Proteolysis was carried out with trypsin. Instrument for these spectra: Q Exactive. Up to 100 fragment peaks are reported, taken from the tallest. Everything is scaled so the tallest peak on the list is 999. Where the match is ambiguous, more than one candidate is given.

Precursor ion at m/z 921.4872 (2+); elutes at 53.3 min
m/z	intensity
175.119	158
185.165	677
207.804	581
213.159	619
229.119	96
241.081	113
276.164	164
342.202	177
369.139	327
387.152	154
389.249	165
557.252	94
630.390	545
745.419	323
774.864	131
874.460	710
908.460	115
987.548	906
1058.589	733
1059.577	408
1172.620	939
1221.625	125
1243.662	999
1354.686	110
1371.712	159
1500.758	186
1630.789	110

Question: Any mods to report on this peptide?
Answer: None to report.

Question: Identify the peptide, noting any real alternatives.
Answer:
  IVEEQANALEDQLLTR - 99%

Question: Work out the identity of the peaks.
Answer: 175.119 [y1]; 276.164 [y2]; 389.249 [y3]; 630.390 [y5]; 745.419 [y6]; 874.460 [y7]; 987.548 [y8]; 1058.589 [y9]; 1172.620 [y10]; 1243.662 [y11]; 1371.712 [y12]; 1500.758 [y13]; 213.159 [b2]; 342.202 [b3]; 1354.686 [y12-NH3]; 185.165 [a2]; 229.119 [int VE]; 369.139 [int EEQ-H2O]; 387.152 [int EEQ]

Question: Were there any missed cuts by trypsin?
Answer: Count: 0.

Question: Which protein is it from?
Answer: PE domain-containing protein (RAM_46595, A0A9R0UE32), residues 21 to 36.